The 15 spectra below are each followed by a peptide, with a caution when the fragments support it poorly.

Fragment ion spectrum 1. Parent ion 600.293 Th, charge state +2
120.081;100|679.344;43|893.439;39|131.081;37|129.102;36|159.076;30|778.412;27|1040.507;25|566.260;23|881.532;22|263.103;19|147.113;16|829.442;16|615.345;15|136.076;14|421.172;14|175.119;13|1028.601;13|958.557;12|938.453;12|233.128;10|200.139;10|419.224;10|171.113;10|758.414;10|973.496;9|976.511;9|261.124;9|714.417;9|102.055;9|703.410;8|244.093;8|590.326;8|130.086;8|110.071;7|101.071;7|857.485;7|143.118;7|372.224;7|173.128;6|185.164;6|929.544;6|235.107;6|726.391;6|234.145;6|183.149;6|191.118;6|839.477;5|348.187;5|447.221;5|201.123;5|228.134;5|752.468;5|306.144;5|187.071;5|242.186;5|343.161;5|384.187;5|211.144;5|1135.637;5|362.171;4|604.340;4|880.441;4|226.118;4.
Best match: SAFDVLM[Oxidation]ANSK selected as M+1, firm, 99%
Bonds covered: 9 of 10
Measured neutral mass: 1198.571 Da (M+1 peak)
Peak assignments:
mz,ion
120.081,imm F
129.102,y1-H2O
130.086,y1-NH3
131.081,a2
147.113,y1
159.076,b2
234.145,y2
235.107,internal-FD-CO
263.103,internal-FD
306.144,b3
348.187,y3
362.171,internal-FDV
419.224,y4
421.172,b4
447.221,y8++
566.260,y5
615.345,y6-CH4SO
679.344,y6
714.417,y7-CH4SO
778.412,y7
829.442,y8-CH4SO
893.439,y8
976.511,y9-CH4SO
1040.507,y9

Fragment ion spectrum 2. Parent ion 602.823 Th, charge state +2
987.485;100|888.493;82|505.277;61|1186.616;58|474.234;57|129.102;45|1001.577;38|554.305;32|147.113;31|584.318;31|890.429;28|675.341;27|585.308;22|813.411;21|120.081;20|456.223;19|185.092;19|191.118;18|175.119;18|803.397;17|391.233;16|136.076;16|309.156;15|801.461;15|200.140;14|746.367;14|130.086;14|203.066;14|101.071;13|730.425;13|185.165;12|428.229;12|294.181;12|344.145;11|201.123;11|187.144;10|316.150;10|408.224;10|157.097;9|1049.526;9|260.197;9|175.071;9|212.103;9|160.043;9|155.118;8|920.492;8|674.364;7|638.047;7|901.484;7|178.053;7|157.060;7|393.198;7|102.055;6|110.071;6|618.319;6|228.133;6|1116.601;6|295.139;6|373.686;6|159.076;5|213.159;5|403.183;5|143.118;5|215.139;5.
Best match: SDISAKPNPFK selected as M+1, firm, 99%
Bonds covered: 9 of 10
Measured neutral mass: 1203.631 Da (M+1 peak)
Peak assignments:
mz,ion
120.081,imm F
129.102,y1-H2O
130.086,y1-NH3
147.113,y1
175.071,a2
203.066,b2
294.181,y2
309.156,internal-PNP
316.150,b3
391.233,y3
403.183,b4
456.223,internal-PNPF
505.277,y4
585.308,y5-NH3
730.425,y6
801.461,y7
813.411,b8
888.493,y8
1001.577,y9
1116.601,y10

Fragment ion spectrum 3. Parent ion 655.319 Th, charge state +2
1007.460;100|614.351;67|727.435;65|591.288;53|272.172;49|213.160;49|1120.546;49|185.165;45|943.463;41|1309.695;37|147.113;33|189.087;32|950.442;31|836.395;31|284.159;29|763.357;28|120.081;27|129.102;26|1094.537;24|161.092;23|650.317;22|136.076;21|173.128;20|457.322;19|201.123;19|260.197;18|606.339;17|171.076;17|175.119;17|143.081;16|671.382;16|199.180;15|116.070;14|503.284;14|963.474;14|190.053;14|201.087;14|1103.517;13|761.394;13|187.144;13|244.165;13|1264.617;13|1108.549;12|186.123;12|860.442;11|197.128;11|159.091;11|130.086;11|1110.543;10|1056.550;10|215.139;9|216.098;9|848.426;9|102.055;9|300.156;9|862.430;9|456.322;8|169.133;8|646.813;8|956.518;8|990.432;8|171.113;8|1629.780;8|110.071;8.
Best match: STLGNWM[Oxidation]NEIK selected as M+1, firm, 99%
Bonds covered: 8 of 10
Measured neutral mass: 1308.623 Da (M+1 peak)
Peak assignments:
mz,ion
102.055,imm E
129.102,y1-H2O
130.086,y1-NH3
147.113,y1
159.091,imm W
161.092,a2
171.076,b2-H2O
189.087,b2
260.197,y2
284.159,b3-H2O
503.284,y4
650.317,y5
836.395,y6
943.463,y8-CH4SO
950.442,y7
990.432,y8-NH3
1007.460,y8
1056.550,y9-CH4SO
1103.517,y9-NH3
1120.546,y9

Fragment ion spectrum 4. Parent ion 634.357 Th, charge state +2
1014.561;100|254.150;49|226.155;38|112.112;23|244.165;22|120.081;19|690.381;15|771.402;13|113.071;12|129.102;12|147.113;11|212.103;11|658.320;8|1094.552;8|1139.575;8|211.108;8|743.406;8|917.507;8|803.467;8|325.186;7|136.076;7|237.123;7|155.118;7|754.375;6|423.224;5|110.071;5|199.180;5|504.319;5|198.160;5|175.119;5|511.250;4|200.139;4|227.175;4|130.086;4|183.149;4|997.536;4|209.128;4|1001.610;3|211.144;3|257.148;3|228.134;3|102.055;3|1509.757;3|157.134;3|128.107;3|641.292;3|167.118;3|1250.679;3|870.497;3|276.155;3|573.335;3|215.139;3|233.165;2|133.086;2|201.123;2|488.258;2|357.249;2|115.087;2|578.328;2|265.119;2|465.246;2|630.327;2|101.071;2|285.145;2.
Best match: [Delta:H(2)C(2)]-INPNIGEFLPK, fair, 80%
Measured neutral mass: 1266.699 Da
Peak assignments:
mz,ion
102.055,imm E
112.112,a1
120.081,imm F
129.102,y1-H2O
130.086,y1-NH3
147.113,y1
183.149,internal-LP-CO
200.139,internal-NI-CO
211.144,internal-LP
212.103,internal-NP
226.155,a2
228.134,internal-NI
237.123,b2-NH3
244.165,y2
254.150,b2
325.186,internal-PNI
357.249,y3
465.246,b4
504.319,y4
511.250,internal-PNIGE
578.328,b5
658.320,internal-PNIGEF
690.381,y6
803.467,y7
917.507,y8
997.536,y9-NH3
1014.561,y9

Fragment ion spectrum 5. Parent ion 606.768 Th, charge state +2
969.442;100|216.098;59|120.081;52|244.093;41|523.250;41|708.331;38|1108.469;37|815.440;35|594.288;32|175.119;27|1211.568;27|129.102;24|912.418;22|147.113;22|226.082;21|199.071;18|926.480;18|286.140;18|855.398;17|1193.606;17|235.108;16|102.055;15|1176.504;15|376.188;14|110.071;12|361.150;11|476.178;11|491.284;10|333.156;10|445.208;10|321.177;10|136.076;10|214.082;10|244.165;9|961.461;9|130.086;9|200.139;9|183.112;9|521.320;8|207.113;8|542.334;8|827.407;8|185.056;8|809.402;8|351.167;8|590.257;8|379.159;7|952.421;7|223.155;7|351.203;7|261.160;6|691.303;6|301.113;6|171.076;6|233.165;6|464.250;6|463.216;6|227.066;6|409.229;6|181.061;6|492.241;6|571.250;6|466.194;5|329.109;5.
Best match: NEGGFNAN[Deamidated]GGFK, good, 95%
Bonds covered: 8 of 11
Measured neutral mass: 1211.521 Da
Peak assignments:
mz,ion
102.055,imm E
120.081,imm F
129.102,y1-H2O
130.086,y1-NH3
147.113,y1
216.098,a2
226.082,b2-H2O
227.066,b2-NH3
244.093,b2
301.113,b3
333.156,internal-FNA
351.203,y3
523.250,y5
594.288,y6
691.303,y7-NH3
708.331,y7
855.398,y8
912.418,y9
952.421,y10-NH3
969.442,y10

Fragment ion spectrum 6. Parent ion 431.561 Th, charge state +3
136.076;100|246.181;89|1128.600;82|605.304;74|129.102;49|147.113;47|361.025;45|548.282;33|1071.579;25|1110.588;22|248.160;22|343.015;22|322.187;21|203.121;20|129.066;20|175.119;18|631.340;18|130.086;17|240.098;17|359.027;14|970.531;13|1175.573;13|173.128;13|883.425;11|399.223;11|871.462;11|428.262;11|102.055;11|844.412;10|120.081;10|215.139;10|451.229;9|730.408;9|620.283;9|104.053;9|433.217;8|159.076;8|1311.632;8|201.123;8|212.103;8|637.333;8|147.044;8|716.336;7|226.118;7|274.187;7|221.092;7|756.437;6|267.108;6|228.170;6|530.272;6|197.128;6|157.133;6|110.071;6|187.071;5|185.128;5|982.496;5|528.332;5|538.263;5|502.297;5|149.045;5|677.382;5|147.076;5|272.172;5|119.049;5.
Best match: YGTVDRPEQVK selected as M+1, firm, 99%
Bonds covered: 7 of 10
Measured neutral mass: 1291.661 Da (M+1 peak)
Peak assignments:
mz,ion
102.055,imm E
129.102,y1-H2O
130.086,y1-NH3
136.076,imm Y
147.113,y1
221.092,b2
228.170,y2-H2O
246.181,y2
756.437,y6
871.462,y7
970.531,y8
1071.579,y9
1110.588,y10-H2O
1128.600,y10

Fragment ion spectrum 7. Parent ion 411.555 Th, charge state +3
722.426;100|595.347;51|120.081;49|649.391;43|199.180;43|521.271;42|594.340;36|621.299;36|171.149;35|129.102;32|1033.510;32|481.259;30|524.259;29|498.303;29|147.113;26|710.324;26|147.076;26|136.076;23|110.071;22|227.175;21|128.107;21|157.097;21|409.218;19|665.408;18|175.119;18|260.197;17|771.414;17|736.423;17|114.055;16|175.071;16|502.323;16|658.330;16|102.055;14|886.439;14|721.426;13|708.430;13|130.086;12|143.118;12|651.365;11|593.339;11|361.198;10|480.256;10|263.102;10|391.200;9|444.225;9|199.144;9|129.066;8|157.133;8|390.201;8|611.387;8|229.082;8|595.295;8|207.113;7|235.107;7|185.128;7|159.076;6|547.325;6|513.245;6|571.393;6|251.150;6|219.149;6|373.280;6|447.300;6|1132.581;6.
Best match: VVFDLHPNYK selected as M+1, firm, 99%
Bonds covered: 7 of 9
Measured neutral mass: 1231.643 Da (M+1 peak)
Peak assignments:
mz,ion
110.071,imm H
120.081,imm F
129.102,y1-H2O
130.086,y1-NH3
136.076,imm Y
147.076,y2-NH3++
147.113,y1
171.149,a2
199.144,b2
513.245,internal-FDLH
521.271,y4
658.330,y5
771.414,y6
886.439,y7
1033.510,y8
1132.581,y9

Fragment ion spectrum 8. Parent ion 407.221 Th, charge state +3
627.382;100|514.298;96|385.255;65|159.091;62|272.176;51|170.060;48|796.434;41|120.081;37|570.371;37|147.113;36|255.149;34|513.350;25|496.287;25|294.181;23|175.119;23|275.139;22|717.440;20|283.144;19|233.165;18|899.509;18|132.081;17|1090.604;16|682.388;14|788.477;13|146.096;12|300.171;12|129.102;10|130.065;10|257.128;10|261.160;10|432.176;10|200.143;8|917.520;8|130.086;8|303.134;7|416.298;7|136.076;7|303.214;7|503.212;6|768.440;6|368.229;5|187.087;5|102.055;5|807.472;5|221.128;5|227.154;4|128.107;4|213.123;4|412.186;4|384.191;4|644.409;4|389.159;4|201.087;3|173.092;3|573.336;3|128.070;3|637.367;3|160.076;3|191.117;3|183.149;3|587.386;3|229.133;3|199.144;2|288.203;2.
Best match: [Delta:H(2)C(2)]-EFEAFGPIKR, fair, 80%
Measured neutral mass: 1218.641 Da
Peak assignments:
mz,ion
102.055,imm E
120.081,imm F
128.070,a1
175.119,y1
275.139,a2
303.134,b2
303.214,y2
416.298,y3
432.176,b3
503.212,b4
513.350,y4
570.371,y5
717.440,y6
788.477,y7
899.509,y8-H2O
917.520,y8

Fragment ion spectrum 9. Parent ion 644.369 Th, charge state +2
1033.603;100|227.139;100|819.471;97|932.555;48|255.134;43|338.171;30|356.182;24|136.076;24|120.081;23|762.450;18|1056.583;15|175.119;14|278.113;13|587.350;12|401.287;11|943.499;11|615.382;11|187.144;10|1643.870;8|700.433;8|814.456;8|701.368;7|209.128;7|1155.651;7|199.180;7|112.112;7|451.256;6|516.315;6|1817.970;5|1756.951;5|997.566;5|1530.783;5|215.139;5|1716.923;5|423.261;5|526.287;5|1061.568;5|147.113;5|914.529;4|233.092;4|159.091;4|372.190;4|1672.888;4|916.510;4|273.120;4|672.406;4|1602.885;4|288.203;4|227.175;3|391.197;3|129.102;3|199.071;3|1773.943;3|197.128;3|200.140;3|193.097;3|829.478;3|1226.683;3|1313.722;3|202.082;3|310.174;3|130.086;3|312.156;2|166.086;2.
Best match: [Delta:H(2)C(2)]-DITLGFVDLLR, fair, 80%
Measured neutral mass: 1286.723 Da
Peak assignments:
mz,ion
120.081,imm F
175.119,y1
187.144,internal-IT-CO
197.128,internal-IT-H2O
199.180,internal-LL-CO
215.139,internal-IT
227.139,a2
227.175,internal-LL
255.134,b2
288.203,y2
338.171,b3-H2O
356.182,b3
401.287,y3
451.256,b4-H2O
516.315,y4
526.287,b5
615.382,y5
762.450,y6
819.471,y7
932.555,y8
1033.603,y9

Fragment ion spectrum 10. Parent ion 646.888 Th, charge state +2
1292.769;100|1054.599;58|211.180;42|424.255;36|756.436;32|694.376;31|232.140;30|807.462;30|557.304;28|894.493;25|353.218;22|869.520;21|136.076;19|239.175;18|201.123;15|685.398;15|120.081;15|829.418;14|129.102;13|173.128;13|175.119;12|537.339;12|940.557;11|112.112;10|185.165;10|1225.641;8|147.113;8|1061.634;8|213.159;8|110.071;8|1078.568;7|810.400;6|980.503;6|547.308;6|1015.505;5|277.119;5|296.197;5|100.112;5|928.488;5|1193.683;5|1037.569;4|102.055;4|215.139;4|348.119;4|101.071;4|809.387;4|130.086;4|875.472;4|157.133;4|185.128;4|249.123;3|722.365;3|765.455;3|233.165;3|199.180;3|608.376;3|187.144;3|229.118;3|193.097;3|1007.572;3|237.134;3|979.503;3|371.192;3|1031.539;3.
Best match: [Delta:H(2)C(2)]-VINALAKPIDGR, fair, 70%
Measured neutral mass: 1291.761 Da
Peak assignments:
mz,ion
157.133,internal-AL-CO
175.119,y1
185.128,internal-AL
201.123,internal-ID-CO
211.180,a2
229.118,internal-ID
232.140,y2
239.175,b2
353.218,b3
424.255,b4
537.339,b5
557.304,y5
608.376,b6
685.398,y6
756.436,y7
869.520,y8
940.557,y9
1037.569,y10-NH3
1054.599,y10
1061.634,b10
1292.769,precursor

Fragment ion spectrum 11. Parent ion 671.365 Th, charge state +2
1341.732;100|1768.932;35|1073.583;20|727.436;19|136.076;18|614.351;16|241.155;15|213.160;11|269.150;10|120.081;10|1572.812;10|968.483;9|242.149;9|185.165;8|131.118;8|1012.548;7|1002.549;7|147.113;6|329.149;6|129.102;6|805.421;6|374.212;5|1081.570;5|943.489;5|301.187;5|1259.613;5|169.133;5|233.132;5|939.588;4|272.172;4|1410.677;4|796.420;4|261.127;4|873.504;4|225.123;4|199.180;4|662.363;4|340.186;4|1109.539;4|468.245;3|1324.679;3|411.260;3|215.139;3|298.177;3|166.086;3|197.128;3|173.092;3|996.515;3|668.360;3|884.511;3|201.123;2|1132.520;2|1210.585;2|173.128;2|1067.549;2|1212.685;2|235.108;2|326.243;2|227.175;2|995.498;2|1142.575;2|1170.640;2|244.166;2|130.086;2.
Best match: [Delta:H(2)C(2)]-ELAEDIEQLKK, speculative, 35%
Measured neutral mass: 1340.715 Da
Peak assignments:
mz,ion
129.102,y1-H2O
130.086,y1-NH3
147.113,y1
241.155,a2
269.150,b2
340.186,b3
662.363,precursor-H2O++
873.504,y7
1002.549,y8
1073.583,y9
1341.732,precursor

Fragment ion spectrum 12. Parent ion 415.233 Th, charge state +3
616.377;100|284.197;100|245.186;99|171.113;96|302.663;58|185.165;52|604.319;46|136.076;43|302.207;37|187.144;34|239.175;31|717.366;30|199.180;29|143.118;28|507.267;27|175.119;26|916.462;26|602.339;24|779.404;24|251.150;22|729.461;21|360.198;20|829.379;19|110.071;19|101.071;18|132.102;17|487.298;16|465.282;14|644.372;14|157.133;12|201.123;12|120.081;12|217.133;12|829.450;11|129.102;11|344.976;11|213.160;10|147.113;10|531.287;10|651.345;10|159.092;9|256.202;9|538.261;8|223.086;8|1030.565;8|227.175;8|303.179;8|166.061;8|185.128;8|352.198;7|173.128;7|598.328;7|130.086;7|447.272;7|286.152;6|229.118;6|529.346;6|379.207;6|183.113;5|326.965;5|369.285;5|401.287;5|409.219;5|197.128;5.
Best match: HLTIYQ[Deamidated]AIQR, fair, 75%
Measured neutral mass: 1242.677 Da
Peak assignments:
mz,ion
101.071,imm Q
110.071,imm H
136.076,imm Y
175.119,y1
251.150,b2
286.152,y2-NH3
303.179,y2
352.198,b3
447.272,b4-H2O
465.282,b4
487.298,y4
779.404,y6

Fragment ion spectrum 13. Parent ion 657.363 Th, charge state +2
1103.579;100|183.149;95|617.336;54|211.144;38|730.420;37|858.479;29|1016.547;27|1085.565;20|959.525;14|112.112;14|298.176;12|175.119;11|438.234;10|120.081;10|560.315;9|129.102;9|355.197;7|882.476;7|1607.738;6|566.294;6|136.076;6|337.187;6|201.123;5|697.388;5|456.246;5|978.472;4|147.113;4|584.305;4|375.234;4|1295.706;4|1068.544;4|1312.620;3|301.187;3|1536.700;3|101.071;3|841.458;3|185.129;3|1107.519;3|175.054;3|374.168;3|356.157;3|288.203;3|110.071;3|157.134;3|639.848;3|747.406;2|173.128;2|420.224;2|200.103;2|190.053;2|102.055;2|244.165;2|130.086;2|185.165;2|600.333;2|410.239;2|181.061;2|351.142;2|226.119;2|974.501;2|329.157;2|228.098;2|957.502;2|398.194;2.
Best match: [Delta:H(2)C(2)]-ALSGTQLGGQSIR, good, 85%
Bonds covered: 10 of 12
Measured neutral mass: 1312.711 Da
Peak assignments:
mz,ion
101.071,imm Q
173.128,internal-LS-CO
175.119,y1
183.149,a2
201.123,internal-LS
211.144,b2
288.203,y2
298.176,b3
337.187,b4-H2O
355.197,b4
374.168,internal-SGTQ
375.234,y3
438.234,b5-H2O
456.246,b5
560.315,y5
566.294,b6-H2O
584.305,b6
617.336,y6
697.388,b7
730.420,y7
841.458,y8-NH3
858.479,y8
959.525,y9
1016.547,y10
1085.565,y11-H2O
1103.579,y11

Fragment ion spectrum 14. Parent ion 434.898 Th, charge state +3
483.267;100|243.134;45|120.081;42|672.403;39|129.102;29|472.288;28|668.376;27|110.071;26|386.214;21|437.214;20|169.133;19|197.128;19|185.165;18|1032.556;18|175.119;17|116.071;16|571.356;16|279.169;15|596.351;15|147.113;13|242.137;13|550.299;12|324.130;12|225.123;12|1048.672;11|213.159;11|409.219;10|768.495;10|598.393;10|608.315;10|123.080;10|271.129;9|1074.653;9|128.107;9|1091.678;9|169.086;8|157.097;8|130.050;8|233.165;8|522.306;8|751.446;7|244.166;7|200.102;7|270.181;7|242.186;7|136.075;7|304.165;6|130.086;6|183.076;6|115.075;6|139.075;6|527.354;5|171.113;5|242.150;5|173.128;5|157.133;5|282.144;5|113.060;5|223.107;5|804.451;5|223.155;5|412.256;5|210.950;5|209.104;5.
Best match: [Acetyl]-DLLDAHIPPGGR, fair, 75%
Measured neutral mass: 1301.672 Da
Peak assignments:
mz,ion
110.071,imm H
130.050,a1
175.119,y1
242.137,y5++
243.134,a2
271.129,b2
324.130,internal-DAH
386.214,y4
437.214,internal-LDAH
483.267,y5
596.351,y6
804.451,y8
1032.556,y10

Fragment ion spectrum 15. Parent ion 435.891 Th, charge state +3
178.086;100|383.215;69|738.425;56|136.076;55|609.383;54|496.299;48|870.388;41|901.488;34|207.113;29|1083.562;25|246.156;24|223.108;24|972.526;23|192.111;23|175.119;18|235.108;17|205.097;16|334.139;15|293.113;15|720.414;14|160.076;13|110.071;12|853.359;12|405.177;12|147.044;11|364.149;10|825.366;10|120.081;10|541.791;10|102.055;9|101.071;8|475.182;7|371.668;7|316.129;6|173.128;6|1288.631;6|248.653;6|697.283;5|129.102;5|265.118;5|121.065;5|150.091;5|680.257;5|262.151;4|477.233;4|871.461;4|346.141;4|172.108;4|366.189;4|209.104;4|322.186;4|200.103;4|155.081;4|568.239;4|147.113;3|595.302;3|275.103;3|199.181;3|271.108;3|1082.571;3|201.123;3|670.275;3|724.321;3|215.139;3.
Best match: [Acetyl]-YQAYELIHAR, good, 85%
Bonds covered: 8 of 9
Measured neutral mass: 1304.651 Da
Peak assignments:
mz,ion
101.071,imm Q
102.055,imm E
110.071,imm H
136.076,imm Y
172.108,internal-QA-CO
175.119,y1
178.086,a1
192.111,y3++
200.103,internal-QA
207.113,internal-AY-CO
209.104,internal-HA
235.108,internal-AY
246.156,y2
248.653,y4++
265.118,internal-YE-CO
275.103,internal-YE-H2O
293.113,internal-YE
316.129,b2-H2O
322.186,internal-IHA
334.139,b2
346.141,internal-AYE-H2O
364.149,internal-AYE
366.189,y3-NH3
383.215,y3
405.177,b3
477.233,internal-AYEL
496.299,y4
541.791,y9-H2O++
568.239,b4
609.383,y5
680.257,b5-NH3
697.283,b5
720.414,y6-H2O
738.425,y6
901.488,y7
972.526,y8
1082.571,y9-H2O
1083.562,y9-NH3

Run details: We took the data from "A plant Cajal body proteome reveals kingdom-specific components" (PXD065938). The specimen is from Nicotiana benthamiana. Proteolysis was carried out with trypsin. Multiply charged fragments may be listed at their singly charged m/z, since the data were charge-deconvoluted.